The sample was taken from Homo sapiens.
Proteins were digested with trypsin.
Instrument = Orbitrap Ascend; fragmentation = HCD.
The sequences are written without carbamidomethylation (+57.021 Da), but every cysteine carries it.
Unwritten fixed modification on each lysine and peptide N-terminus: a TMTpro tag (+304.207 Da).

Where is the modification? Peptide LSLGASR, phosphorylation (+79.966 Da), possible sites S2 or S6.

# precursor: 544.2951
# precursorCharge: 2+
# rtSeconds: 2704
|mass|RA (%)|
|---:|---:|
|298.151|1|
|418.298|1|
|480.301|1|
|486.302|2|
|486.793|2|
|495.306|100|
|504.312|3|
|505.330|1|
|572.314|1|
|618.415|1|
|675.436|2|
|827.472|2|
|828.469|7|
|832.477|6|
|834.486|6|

For b(2) at 505.330, b(3) at 618.415 and b(4) at 675.436, S6 gives a match and placement on S2 gives none. S6 is the modified position, so the peptide reads LSLGAS[Phospho]R.

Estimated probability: 0.85
Lower-ranked matches: ISLGAS[Phospho]R (0.10)
Peaks accounted for under the best match: [(418.298, "b(1)"), (505.330, "b(2)"), (618.415, "b(3)"), (675.436, "b(4)"), (572.314, "y(6)-H3PO4"), (495.306, "prec-H3PO4(2+)")]